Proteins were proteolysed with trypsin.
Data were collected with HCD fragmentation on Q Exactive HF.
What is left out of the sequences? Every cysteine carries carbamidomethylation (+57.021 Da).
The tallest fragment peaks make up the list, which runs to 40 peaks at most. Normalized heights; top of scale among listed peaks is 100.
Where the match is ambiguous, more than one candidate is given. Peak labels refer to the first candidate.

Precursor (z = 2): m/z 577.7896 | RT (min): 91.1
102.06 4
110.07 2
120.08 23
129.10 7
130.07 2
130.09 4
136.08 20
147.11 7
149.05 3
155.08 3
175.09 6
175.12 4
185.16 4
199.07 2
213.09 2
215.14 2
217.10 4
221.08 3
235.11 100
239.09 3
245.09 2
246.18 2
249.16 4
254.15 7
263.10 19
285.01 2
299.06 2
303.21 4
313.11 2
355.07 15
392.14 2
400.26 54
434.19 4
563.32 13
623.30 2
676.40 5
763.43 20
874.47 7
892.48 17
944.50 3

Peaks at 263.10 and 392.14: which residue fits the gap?
The observed gap, 129.04, agrees with the residue mass of glutamate (E), 129.04.

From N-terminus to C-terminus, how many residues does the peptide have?
Residues: 10.

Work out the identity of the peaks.
147.11: y1
246.18: y2
303.21: y3
400.26: y4
563.32: y5
676.40: y6
763.43: y7
892.48: y8
263.10: b2
392.14: b3
129.10: y1-H2O
130.09: y1-NH3
874.47: y8-H2O
245.09: b2-H2O
235.11: a2
155.08: internal PG
254.15: internal PGV
102.06: immonium E
120.08: immonium F
136.08: immonium Y

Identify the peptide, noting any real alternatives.
DFESLYPGVK
How sure: 99%
Also possible: n/a

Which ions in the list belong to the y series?
y1, y2, y3, y4, y5, y6, y7 and y8.

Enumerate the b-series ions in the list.
b2 and b3.